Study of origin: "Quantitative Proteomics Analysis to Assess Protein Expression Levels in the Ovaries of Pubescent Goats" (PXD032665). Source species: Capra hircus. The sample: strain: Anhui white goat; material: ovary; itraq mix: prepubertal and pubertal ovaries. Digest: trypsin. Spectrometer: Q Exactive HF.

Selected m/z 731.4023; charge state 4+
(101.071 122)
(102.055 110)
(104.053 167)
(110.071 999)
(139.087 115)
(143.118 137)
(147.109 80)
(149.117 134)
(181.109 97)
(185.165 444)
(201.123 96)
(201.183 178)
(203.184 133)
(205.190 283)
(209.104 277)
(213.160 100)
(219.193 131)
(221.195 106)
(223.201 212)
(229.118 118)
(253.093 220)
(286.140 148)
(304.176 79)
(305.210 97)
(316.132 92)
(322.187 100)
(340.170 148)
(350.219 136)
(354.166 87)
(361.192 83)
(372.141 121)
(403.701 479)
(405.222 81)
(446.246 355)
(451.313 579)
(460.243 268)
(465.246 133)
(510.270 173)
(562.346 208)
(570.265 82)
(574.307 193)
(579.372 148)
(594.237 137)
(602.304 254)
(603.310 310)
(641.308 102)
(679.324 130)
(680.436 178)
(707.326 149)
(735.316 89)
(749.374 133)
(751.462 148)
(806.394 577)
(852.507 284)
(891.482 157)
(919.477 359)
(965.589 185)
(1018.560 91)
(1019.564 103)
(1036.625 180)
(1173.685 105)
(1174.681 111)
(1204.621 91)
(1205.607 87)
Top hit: VIHDHFGIVEGLMTTVHAITATQK(itraq8) 0.99
PTMs: an iTRAQ 8-plex tag on K24 | Elemental formula: C124[13C]7H212N35[15N]O37S | Theoretical neutral mass: 2921.5740 Da | Matched intensity: 67% | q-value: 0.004 | Order taken from the database: V1-I2, L12-V16, A21-T22
Explained peaks:
101.071,immonium Q
102.055,immonium E
104.053,immonium M
110.071,immonium H
181.109,int HA-CO
185.165,a2
201.123,int TV
209.104,int HA
213.160,b2
229.118,int VE
253.093,int HD
286.140,int VEG
305.210,whole tag
322.187,int HAI
350.219,b3
403.701,b7^2
451.313,y1
460.243,b8^2
465.246,b4
562.346,y2-NH3
574.307,b10^2
579.372,y2
602.304,b5
749.374,b6
751.462,y4
806.394,b7
852.507,y5
891.482,a8
919.477,b8
965.589,y6
1018.560,b9
1019.564,b9+i
1036.625,y7
1173.685,y8
1174.681,y8+i
1204.621,b11